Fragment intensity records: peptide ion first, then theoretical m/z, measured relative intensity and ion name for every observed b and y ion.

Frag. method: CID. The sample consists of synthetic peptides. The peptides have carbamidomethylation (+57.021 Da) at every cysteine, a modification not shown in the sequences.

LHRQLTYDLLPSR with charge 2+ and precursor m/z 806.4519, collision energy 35
#1 251.150:0.02 b2
#2 262.151:0.01 y2
#3 359.204:0.08 y3
#4 375.224:0.01 b6 2+
#5 407.251:0.03 b3
#6 432.235:0.01 y7 2+
#7 456.756:0.01 b7 2+
#8 472.288:0.04 y4
#9 514.270:0.03 b8 2+
#10 535.310:0.02 b4
#11 539.301:0.01 y9 2+
#12 570.812:0.05 b9 2+
#13 585.372:0.93 y5
#14 603.330:0.01 y10 2+
#15 627.354:0.02 b10 2+
#16 648.394:0.02 b5
#17 681.380:0.10 y11 2+
#18 700.399:0.04 y6
#19 719.396:0.01 b12 2+
#20 749.910:0.03 y12 2+
#21 863.462:0.03 y7
#22 912.505:0.03 b7
#23 964.510:0.06 y8
#24 1027.532:1.00 b8
#25 1077.594:0.07 y9
#26 1140.616:0.05 b9
#27 1205.652:0.11 y10
#28 1253.700:0.20 b10
#29 1350.753:0.01 b11
#30 1361.754:0.01 y11
#31 1437.785:0.02 b12
#32 1498.812:0.01 y12

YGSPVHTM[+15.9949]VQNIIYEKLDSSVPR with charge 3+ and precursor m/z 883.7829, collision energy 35
#1 272.172:0.10 y2
#2 273.156:0.03 y5 2+
#3 308.124:0.02 b3
#4 371.240:0.04 y3
#5 387.211:0.02 y7 2+
#6 405.177:0.01 b4
#7 445.197:0.03 b8 2+
#8 458.272:0.10 y4
#9 504.245:0.03 b5
#10 545.304:0.50 y5
#11 597.312:0.19 y10 2+
#12 615.782:0.09 b11 2+
#13 641.304:0.14 b6
#14 653.854:0.08 y11 2+
#15 660.331:0.35 y6
#16 672.324:0.31 b12 2+
#17 710.396:0.11 y12 2+
#18 728.866:0.10 b13 2+
#19 742.352:0.11 b7
#20 767.417:0.08 y13 2+
#21 773.415:0.58 y7
#22 810.398:0.38 b14 2+
#23 831.446:0.27 y14 2+
#24 874.919:1.00 b15 2+
#25 889.387:0.03 b8
#26 901.510:0.24 y8
#27 938.967:0.09 b16 2+
#28 954.498:0.21 y16 2+
#29 988.456:0.09 b9
#30 995.509:0.10 b17 2+
#31 1005.022:0.30 y17 2+
#32 1030.553:0.20 y9
#33 1053.022:0.22 b18 2+
#34 1073.552:0.32 y18 2+
#35 1116.514:0.12 b10
#36 1140.054:0.11 b20 2+
#37 1171.612:0.09 y20 2+
#38 1189.589:0.16 b21 2+
#39 1193.616:0.45 y10
#40 1230.557:0.07 b11
#41 1238.115:0.01 b22 2+
#42 1243.639:0.02 y22 2+
#43 1306.700:0.18 y11
#44 1343.641:0.11 b12
#45 1419.784:0.02 y12
#46 1456.725:0.11 b13
#47 1533.827:0.02 y13
#48 1619.789:0.03 b14
#49 1748.831:0.04 b15

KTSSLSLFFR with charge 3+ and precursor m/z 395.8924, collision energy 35
#1 159.095:0.01 b3 2+
#2 161.597:0.01 y2 2+
#3 175.119:0.02 y1
#4 230.150:0.01 b2
#5 235.132:0.22 y3 2+
#6 259.153:0.04 b5 2+
#7 291.674:0.28 y4 2+
#8 302.669:0.20 b6 2+
#9 317.182:0.01 b3
#10 322.187:0.27 y2
#11 335.190:0.38 y5 2+
#12 359.211:0.36 b7 2+
#13 404.214:0.05 b4
#14 432.745:0.13 b8 2+
#15 435.248:0.02 y7 2+
#16 469.256:1.00 y3
#17 506.279:0.02 b9 2+
#18 517.298:0.26 b5
#19 529.287:0.02 y9 2+
#20 582.340:0.16 y4
#21 604.330:0.23 b6
#22 669.372:0.09 y5
#23 717.414:0.12 b7
#24 782.456:0.01 y6
#25 864.483:0.01 b8
#26 956.520:0.01 y8

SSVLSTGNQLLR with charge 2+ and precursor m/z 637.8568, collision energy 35
#1 274.140:0.23 b3
#2 288.203:0.16 y2
#3 350.709:0.01 y6 2+
#4 387.224:0.30 b4
#5 401.233:0.14 y7 2+
#6 401.287:0.14 y3
#7 474.256:0.09 b5
#8 501.291:0.17 y9 2+
#9 529.346:0.08 y4
#10 550.825:0.19 y10 2+
#11 575.304:0.07 b6
#12 594.341:0.02 y11 2+
#13 632.325:0.01 b7
#14 643.389:0.09 y5
#15 700.410:0.69 y6
#16 746.368:0.02 b8
#17 801.458:0.55 y7
#18 874.427:0.07 b9
#19 888.490:1.00 y8
#20 987.511:0.10 b10
#21 1001.574:0.27 y9
#22 1100.595:0.14 b11
#23 1100.642:0.14 y10

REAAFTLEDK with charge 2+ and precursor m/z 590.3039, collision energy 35
#1 262.140:0.38 y2
#2 286.151:0.02 b2
#3 288.150:0.01 b5 2+
#4 303.161:0.01 y5 2+
#5 338.674:0.01 b6 2+
#6 357.188:0.02 b3
#7 376.695:0.01 y6 2+
#8 391.182:0.08 y3
#9 395.216:0.01 b7 2+
#10 412.213:0.01 y7 2+
#11 428.225:0.07 b4
#12 447.732:0.01 y8 2+
#13 504.266:0.10 y4
#14 512.253:0.01 y9 2+
#15 517.251:0.02 b9 2+
#16 575.294:0.21 b5
#17 605.314:0.07 y5
#18 676.341:0.25 b6
#19 752.383:0.04 y6
#20 789.425:0.38 b7
#21 823.420:0.02 y7
#22 894.457:0.04 y8
#23 918.468:1.00 b8
#24 1023.499:0.05 y9
#25 1033.495:0.59 b9

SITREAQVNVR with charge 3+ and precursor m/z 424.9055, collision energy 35
#1 175.119:0.01 y1
#2 194.619:0.01 y3 2+
#3 201.123:0.07 b2
#4 229.640:0.01 b4 2+
#5 244.153:0.01 y4 2+
#6 274.187:0.01 y2
#7 294.161:0.01 b5 2+
#8 302.171:0.01 b3
#9 308.182:0.01 y5 2+
#10 329.680:0.02 b6 2+
#11 343.701:0.01 y6 2+
#12 388.230:0.07 y3
#13 393.709:0.04 b7 2+
#14 443.243:0.01 b8 2+
#15 458.272:0.01 b4
#16 486.273:0.01 y8 2+
#17 487.299:0.10 y4
#18 500.265:0.01 b9 2+
#19 536.797:1.00 y9 2+
#20 549.799:0.01 b10 2+
#21 587.315:0.01 b5
#22 593.339:0.01 y10 2+
#23 615.357:0.02 y5
#24 658.352:0.01 b6
#25 686.394:0.01 y6
#26 786.410:0.01 b7
#27 815.437:0.01 y7
#28 885.479:0.01 b8
#29 999.522:0.01 b9

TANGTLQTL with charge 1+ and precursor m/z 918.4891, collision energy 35
#1 287.135:0.01 b3
#2 344.156:0.02 b4
#3 361.208:0.09 y3
#4 445.204:0.07 b5
#5 474.292:0.13 y4
#6 558.288:0.40 b6
#7 575.340:0.13 y5
#8 632.361:0.07 y6
#9 686.347:0.69 b7
#10 746.404:0.86 y7
#11 787.394:1.00 b8
#12 817.441:0.01 y8

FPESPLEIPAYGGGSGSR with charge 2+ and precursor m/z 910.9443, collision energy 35
#1 262.151:0.01 y2
#2 319.172:0.02 y3
#3 374.171:0.07 b3
#4 406.188:0.02 y9 2+
#5 406.204:0.02 y4
#6 454.715:0.02 y10 2+
#7 461.203:0.14 b4
#8 463.226:0.02 y5
#9 511.257:0.01 y11 2+
#10 520.247:0.06 y6
#11 558.256:0.01 b5
#12 577.269:0.23 y7
#13 671.340:0.08 b6
#14 680.846:0.12 y14 2+
#15 724.362:0.06 y15 2+
#16 740.332:0.15 y8
#17 788.884:0.01 y16 2+
#18 800.383:0.30 b7
#19 811.369:0.10 y9
#20 837.410:0.17 y17 2+
#21 908.422:0.01 y10
#22 913.467:0.01 b8
#23 1010.519:0.02 b9
#24 1021.506:0.72 y11
#25 1081.556:0.06 b10
#26 1150.549:0.25 y12
#27 1244.620:0.10 b11
#28 1263.633:0.11 y13
#29 1301.641:0.01 b12
#30 1358.663:0.01 b13
#31 1360.686:1.00 y14
#32 1415.684:0.01 b14
#33 1447.718:0.22 y15
#34 1502.716:0.02 b15
#35 1559.738:0.01 b16
#36 1576.760:0.10 y16
#37 1646.770:0.02 b17
#38 1673.813:0.01 y17

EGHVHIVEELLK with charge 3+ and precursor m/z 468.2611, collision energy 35
#1 130.602:0.01 y2 2+
#2 147.113:0.12 y1
#3 187.071:0.01 b2
#4 187.144:0.01 y3 2+
#5 212.103:0.01 b4 2+
#6 260.197:0.05 y2
#7 280.632:0.04 b5 2+
#8 316.187:0.01 y5 2+
#9 324.130:0.05 b3
#10 337.174:0.16 b6 2+
#11 365.721:0.10 y6 2+
#12 373.281:0.19 y3
#13 451.230:0.03 b8 2+
#14 490.792:0.25 y8 2+
#15 502.324:0.14 y4
#16 515.751:0.11 b9 2+
#17 540.327:0.47 y9 2+
#18 560.258:0.21 b5
#19 572.293:0.12 b10 2+
#20 608.856:0.10 y10 2+
#21 628.835:0.09 b11 2+
#22 631.366:1.00 y5
#23 637.367:0.05 y11 2+
#24 673.342:0.04 b6
#25 730.435:0.81 y6
#26 772.410:0.01 b7
#27 843.519:0.13 y7
#28 901.453:0.01 b8
#29 980.578:0.01 y8
#30 1030.495:0.01 b9
#31 1079.646:0.01 y9
#32 1143.579:0.01 b10

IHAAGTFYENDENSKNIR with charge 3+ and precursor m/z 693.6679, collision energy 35
#1 251.150:0.09 b2
#2 276.150:0.01 b6 2+
#3 288.203:0.01 y2
#4 309.190:0.01 y5 2+
#5 322.187:0.04 b3
#6 366.212:0.01 y6 2+
#7 393.224:0.01 b4
#8 402.246:0.01 y3
#9 430.733:0.01 y7 2+
#10 431.216:0.01 b8 2+
#11 450.246:0.01 b5
#12 488.246:0.01 y8 2+
#13 495.738:0.01 b9 2+
#14 530.341:0.01 y4
#15 545.268:0.02 y9 2+
#16 551.294:0.01 b6
#17 552.759:0.01 b10 2+
#18 609.789:0.01 y10 2+
#19 610.273:0.01 b11 2+
#20 617.373:0.01 y5
#21 674.794:0.01 b12 2+
#22 698.362:0.01 b7
#23 731.416:0.01 y6
#24 731.815:0.01 b13 2+
#25 764.855:0.02 y12 2+
#26 775.331:0.01 b14 2+
#27 815.379:0.02 y13 2+
#28 839.379:0.01 b15 2+
#29 843.890:0.12 y14 2+
#30 860.458:0.01 y7
#31 861.425:0.01 b8
#32 879.408:0.21 y15 2+
#33 896.400:0.01 b16 2+
#34 914.927:1.00 y16 2+
#35 952.942:0.01 b17 2+
#36 975.485:0.01 y8
#37 983.456:0.01 y17 2+
#38 990.468:0.01 b9
#39 1089.528:0.01 y9
#40 1104.511:0.01 b10
#41 1218.571:0.01 y10
#42 1219.538:0.01 b11
#43 1348.580:0.01 b12
#44 1381.634:0.01 y11
#45 1462.623:0.01 b13
#46 1528.703:0.01 y12
#47 1549.655:0.01 b14

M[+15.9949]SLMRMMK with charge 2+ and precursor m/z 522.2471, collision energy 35
#1 147.113:0.01 y1
#2 235.075:0.33 b2
#3 278.153:0.09 y2
#4 283.151:0.16 y4 2+
#5 318.154:0.13 b5 2+
#6 348.159:0.27 b3
#7 383.674:0.16 b6 2+
#8 405.213:0.18 y6 2+
#9 409.194:0.68 y3
#10 449.194:0.39 b7 2+
#11 479.199:0.53 b4
#12 565.295:0.15 y4
#13 635.300:0.18 b5
#14 696.335:0.32 y5
#15 766.341:0.39 b6
#16 809.419:0.19 y6
#17 896.451:0.53 y7
#18 897.381:1.00 b7

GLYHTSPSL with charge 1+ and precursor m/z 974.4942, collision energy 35
#1 316.187:0.01 y3
#2 403.219:0.02 y4
#3 471.235:0.15 b4
#4 504.266:0.01 y5
#5 572.283:0.37 b5
#6 641.325:1.00 y6
#7 659.315:0.98 b6
#8 756.367:0.04 b7
#9 804.389:0.21 y7
#10 843.400:0.09 b8
#11 917.473:0.01 y8

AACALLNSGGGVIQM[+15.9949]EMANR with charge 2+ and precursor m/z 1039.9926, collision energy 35
#1 289.162:0.01 y2
#2 303.112:0.02 b3
#3 360.199:0.11 y3
#4 374.149:0.03 b4
#5 487.233:0.16 b5
#6 491.239:0.12 y4
#7 600.317:0.25 b6
#8 611.289:0.02 y11 2+
#9 620.282:0.18 y5
#10 683.316:0.02 y13 2+
#11 714.360:0.08 b7
#12 740.338:0.03 y14 2+
#13 767.317:0.31 y6
#14 796.880:0.03 y15 2+
#15 801.392:0.15 b8
#16 853.422:0.08 y16 2+
#17 858.414:0.06 b9
#18 888.940:0.03 y17 2+
#19 895.376:0.80 y7
#20 915.435:0.10 b10
#21 968.956:0.07 y18 2+
#22 972.457:0.07 b11
#23 1004.474:0.05 y19 2+
#24 1008.460:1.00 y8
#25 1071.525:0.24 b12
#26 1107.529:0.11 y9
#27 1164.550:0.19 y10
#28 1184.609:0.31 b13
#29 1221.571:0.23 y11
#30 1278.593:0.39 y12
#31 1312.668:0.14 b14
#32 1365.625:0.35 y13
#33 1459.703:0.08 b15
#34 1479.668:0.45 y14
#35 1588.746:0.06 b16
#36 1592.752:0.17 y15
#37 1705.836:0.04 y16
#38 1719.786:0.11 b17
#39 1776.873:0.03 y17
#40 1790.823:0.11 b18
#41 1904.866:0.09 b19

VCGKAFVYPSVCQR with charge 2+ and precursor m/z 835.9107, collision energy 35
#1 260.106:0.03 b2
#2 303.178:0.01 y2
#3 317.128:0.02 b3
#4 445.223:0.08 b4
#5 455.216:0.01 y7 2+
#6 463.208:0.07 y3
#7 463.234:0.07 b8 2+
#8 516.260:0.14 b5
#9 555.276:0.01 b10 2+
#10 562.277:0.03 y4
#11 578.284:0.01 y9 2+
#12 613.803:0.01 y10 2+
#13 649.309:0.06 y5
#14 663.328:0.23 b6
#15 677.850:0.03 y11 2+
#16 684.826:0.01 b12 2+
#17 706.361:0.14 y12 2+
#18 746.361:0.96 y6
#19 762.397:0.52 b7
#20 786.377:0.12 y13 2+
#21 909.425:1.00 y7
#22 925.460:0.45 b8
#23 1008.493:0.42 y8
#24 1022.513:0.01 b9
#25 1109.545:0.01 b10
#26 1155.562:0.49 y9
#27 1208.613:0.04 b11
#28 1226.599:0.36 y10
#29 1354.694:0.01 y11
#30 1368.644:0.01 b12
#31 1411.715:0.06 y12
#32 1496.703:0.02 b13
#33 1571.746:0.01 y13